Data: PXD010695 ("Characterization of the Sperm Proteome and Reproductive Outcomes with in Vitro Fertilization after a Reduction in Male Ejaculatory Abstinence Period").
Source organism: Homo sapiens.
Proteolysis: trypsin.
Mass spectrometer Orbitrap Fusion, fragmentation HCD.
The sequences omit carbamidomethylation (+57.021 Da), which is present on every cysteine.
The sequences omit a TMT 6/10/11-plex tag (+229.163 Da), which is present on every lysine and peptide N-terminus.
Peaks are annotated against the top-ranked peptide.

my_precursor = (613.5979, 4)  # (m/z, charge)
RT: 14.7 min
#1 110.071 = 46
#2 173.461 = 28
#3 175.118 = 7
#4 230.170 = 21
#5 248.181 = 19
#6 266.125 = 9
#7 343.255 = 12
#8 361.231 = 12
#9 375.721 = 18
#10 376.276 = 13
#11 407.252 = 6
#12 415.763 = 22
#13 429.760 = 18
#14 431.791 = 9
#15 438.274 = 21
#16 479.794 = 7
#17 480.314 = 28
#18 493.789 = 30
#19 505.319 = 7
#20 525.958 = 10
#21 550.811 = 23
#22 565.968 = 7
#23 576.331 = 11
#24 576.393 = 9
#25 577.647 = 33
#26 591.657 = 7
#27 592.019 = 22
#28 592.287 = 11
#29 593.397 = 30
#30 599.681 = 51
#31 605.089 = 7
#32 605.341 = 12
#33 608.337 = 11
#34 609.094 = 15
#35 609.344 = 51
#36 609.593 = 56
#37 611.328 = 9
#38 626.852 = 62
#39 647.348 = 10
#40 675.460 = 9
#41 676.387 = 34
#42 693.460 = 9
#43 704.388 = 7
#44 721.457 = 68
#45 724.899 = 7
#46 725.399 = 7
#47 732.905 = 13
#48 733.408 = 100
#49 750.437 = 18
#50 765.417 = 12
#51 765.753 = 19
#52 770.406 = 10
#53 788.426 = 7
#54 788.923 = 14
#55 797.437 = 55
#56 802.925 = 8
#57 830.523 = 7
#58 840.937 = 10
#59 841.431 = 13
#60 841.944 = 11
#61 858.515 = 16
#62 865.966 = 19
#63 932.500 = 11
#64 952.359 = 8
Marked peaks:
* 110.071 = immonium H
* 230.170 = whole tag
* 266.125 = int. QH
* 343.255 = b1
* 361.231 = b4++
* 376.276 = y1
* 429.760 = b5++
* 431.791 = y3++
* 480.314 = b2
* 493.789 = b6++
* 505.319 = y2
* 550.811 = b7++
* 576.331 = y5++
* 577.647 = y10+++
* 593.397 = b3
* 609.094 = parent-H2O++++
* 609.344 = parent-NH3++++
* 609.593 = parent-NH3++++ iso1
* 626.852 = y6++
* 676.387 = y7++
* 693.460 = a4
* 721.457 = b4
* 724.899 = y8-NH3++
* 725.399 = y8-NH3++ iso1
* 733.408 = y8++
* 788.426 = y9-H2O++
* 788.923 = y9-NH3++
* 797.437 = y9++
* 830.523 = a5
* 858.515 = b5
* 865.966 = y10++
What it could be:
- LHLQHQNVTCEKEK: 0.99
Mods: only the fixed ones; Formula: C98[13C]12H182N27[15N]3O30S; Mass error: -1.9 ppm; Bonds covered: 12 of 13; Source protein: Coiled-coil domain-containing protein 136 (CCDC136, Q96JN2)